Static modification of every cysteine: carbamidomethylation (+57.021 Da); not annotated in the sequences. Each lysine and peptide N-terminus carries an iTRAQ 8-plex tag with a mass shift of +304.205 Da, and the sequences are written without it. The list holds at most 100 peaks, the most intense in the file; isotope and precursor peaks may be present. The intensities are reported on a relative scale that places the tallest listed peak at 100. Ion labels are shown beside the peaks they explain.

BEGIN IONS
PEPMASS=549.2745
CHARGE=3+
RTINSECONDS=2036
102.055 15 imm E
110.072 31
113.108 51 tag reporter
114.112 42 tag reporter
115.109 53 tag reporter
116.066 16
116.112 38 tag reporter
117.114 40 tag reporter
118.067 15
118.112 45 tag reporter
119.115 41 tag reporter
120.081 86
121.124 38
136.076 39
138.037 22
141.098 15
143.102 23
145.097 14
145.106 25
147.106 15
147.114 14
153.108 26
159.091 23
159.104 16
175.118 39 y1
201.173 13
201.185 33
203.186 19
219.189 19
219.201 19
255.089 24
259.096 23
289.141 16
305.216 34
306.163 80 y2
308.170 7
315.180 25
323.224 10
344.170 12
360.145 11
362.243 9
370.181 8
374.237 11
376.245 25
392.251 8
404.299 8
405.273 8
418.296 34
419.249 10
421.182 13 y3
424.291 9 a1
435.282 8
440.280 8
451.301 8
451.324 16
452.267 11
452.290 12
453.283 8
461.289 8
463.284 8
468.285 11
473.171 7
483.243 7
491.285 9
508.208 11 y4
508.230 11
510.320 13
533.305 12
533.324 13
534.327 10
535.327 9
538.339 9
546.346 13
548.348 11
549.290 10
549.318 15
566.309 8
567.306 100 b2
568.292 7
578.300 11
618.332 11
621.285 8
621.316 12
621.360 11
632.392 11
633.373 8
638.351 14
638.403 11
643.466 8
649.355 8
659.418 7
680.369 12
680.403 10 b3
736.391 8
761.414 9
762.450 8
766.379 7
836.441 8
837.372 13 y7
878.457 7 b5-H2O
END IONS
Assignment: FDLESELSN[Deamidated]MR - 99%
Calculated monoisotopic mass: 1644.7972 Da
Precursor mass error: +2.7 ppm
Share of listed intensity explained: 33%
Cleavages seen: 7 of 10
Measured neutral mass: 1644.802 Da
Order not fixed by the main ion series: F1-D2, S5-L7

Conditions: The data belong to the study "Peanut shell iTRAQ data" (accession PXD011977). Source species: Arachis hypogaea. Digestion was done with trypsin. Tandem mass spectra were obtained on TripleTOF 5600.